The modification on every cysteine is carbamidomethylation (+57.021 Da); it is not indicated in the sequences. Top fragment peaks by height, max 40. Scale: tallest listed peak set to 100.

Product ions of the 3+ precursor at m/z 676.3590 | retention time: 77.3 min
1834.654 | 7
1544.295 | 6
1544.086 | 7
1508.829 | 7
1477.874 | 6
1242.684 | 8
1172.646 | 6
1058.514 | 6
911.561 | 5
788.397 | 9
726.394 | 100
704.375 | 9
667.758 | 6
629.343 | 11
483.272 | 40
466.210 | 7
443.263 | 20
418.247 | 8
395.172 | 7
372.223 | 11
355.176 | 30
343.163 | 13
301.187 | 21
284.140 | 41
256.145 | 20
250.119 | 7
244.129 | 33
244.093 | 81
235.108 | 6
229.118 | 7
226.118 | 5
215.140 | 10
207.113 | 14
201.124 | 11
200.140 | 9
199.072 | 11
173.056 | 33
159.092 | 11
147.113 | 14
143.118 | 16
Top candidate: DGAVFAGGIITAVEPWAKPQ
Confidence: almost certain
Runners-up: none close
PTMs: none | Molecular formula: C94H143N23O27 | Calculated mass: 2026.0524 Da | Share of listed intensity explained: 73% | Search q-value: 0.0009 | From protein: tRNA-specific 2-thiouridylase MnmA (mnmA, A0A0B7GUC3) | Position in protein: 340-359 | Observed mass: 2026.055 Da
Peak annotations: 159.092 W immonium, 173.056 b(2), 200.140 internal AK, 201.124 internal VE-28, 215.140 internal IT, 226.118 y(2)-18, 229.118 internal VE, 244.093 b(3), 244.129 y(2), 256.145 internal PW-28, 284.140 internal PW, 343.163 b(4), 355.176 internal PWA, 372.223 y(3), 443.263 y(4), 483.272 internal PWAK, 629.343 y(5), 726.394 y(6), 788.397 b(9)

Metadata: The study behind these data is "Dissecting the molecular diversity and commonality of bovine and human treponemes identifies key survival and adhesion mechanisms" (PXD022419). Proteolysis was carried out with trypsin. Data were collected on Q Exactive.